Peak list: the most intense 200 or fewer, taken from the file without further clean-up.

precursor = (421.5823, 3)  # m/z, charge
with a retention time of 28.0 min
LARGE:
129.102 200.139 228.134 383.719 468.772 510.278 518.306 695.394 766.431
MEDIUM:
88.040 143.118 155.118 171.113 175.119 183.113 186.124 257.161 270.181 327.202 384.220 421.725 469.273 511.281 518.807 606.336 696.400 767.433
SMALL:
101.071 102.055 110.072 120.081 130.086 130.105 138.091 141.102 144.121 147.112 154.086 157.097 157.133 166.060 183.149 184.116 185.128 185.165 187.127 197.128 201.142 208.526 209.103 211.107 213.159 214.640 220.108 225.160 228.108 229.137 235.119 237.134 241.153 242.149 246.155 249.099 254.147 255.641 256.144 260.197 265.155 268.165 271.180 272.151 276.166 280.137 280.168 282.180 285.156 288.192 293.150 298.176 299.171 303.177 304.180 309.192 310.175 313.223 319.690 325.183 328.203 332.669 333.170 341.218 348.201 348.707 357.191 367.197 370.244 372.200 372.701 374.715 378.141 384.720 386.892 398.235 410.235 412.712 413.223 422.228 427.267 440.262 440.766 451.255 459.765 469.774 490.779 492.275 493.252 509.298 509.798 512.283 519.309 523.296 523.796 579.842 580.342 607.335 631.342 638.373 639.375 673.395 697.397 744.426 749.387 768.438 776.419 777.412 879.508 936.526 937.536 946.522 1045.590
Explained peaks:
200.139	a2
510.278	y4
129.102	internal VG-CO
468.772	y9^2
766.431	y7
518.306	y10^2
228.134	b2
695.394	y6
383.719	y7^2
143.118	internal GI-CO
469.273	y9^2 13C
511.281	y4 13C
186.124	internal GK
518.807	y10^2 13C
171.113	internal GI
767.433	y7 13C
327.202	b3
175.119	y1
384.220	y7^2 13C
696.400	y6 13C
257.161	internal AGK
270.181	internal LVG
440.262	y8^2
110.072	imm H
201.142	a2 13C
348.201	y6^2
638.373	y5
413.223	y3
242.149	internal GIA
255.641	y4^2
440.766	y8^2 13C
157.133	internal IA-CO
276.166	y2
185.165	internal LV-CO
469.774	y9^2 13C2
493.252	y4-NH3
299.171	internal GIAG
229.137	b2 13C
370.244	internal IAGK
157.097	internal VG
130.105	internal VG-CO 13C
459.765	y9-H2O^2
235.119	internal PH
185.128	internal IA
341.218	internal VGIA
879.508	y8
768.438	y7 13C2
319.690	y5^2
509.298	y10-H2O^2
328.203	b3 13C
310.175	b3-NH3
697.397	y6 13C2
374.715	y7-H2O^2
512.283	y4 13C2
509.798	y10-H2O^2 13C
211.107	b2-NH3
639.375	y5 13C
213.159	internal LV
519.309	y10^2 13C2
256.144	y4^2 13C
384.720	y7^2 13C2
144.121	internal GI-CO 13C
309.192	b3-H2O
367.197	b4-NH3
187.127	internal GK 13C
Best candidate: NLVGIAGKPHTR
Estimated probability: 0.99
Runners-up: none in contention
Chemical formula: C55H95N19O15; Precursor mass error: -0.3 ppm; Explained intensity: 79%; Backbone bonds with an ion: 10 of 11; Source protein: uroporphyrinogen-III C-methyltransferase (RAM_02475, A0A9R0NQX2); Protein positions: 437-448; Organism: Amycolatopsis mediterranei; Precursor neutral mass: 1261.725 Da; Order not shown by the fragments: N1-L2

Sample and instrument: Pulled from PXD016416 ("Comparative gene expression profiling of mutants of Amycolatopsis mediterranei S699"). Source organism: Amycolatopsis mediterranei S699. For digestion, trypsin was used. Source instrument: Q Exactive.